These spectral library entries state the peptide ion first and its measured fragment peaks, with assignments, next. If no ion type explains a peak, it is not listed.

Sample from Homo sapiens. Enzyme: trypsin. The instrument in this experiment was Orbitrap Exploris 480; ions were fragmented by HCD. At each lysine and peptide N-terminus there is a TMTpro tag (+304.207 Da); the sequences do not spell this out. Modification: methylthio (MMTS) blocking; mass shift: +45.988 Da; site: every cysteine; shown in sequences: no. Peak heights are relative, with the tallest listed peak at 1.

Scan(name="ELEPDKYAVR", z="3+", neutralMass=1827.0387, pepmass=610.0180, peaks=[(136.076, 0.49, "imm(Y)"), (158.093, 0.18, "y1-NH3"), (175.119, 1.00, "y1"), (274.188, 0.11, "y2"), (305.215, 0.61, "cleaved tag"), (345.225, 0.13, "y3"), (406.262, 0.17, "a1"), (434.257, 0.80, "b1"), (470.798, 0.21, "y5 2+"), (547.340, 0.26, "b2"), (576.840, 0.27, "y7 2+"), (660.890, 0.10, "b6 2+"), (676.384, 0.38, "b3"), (808.450, 0.11, "PDKY internal"), (888.460, 0.21, "b5"), (940.591, 0.16, "y5"), (1152.672, 0.34, "y7"), (1394.797, 0.12, "y9")])
Match confidence: 0.99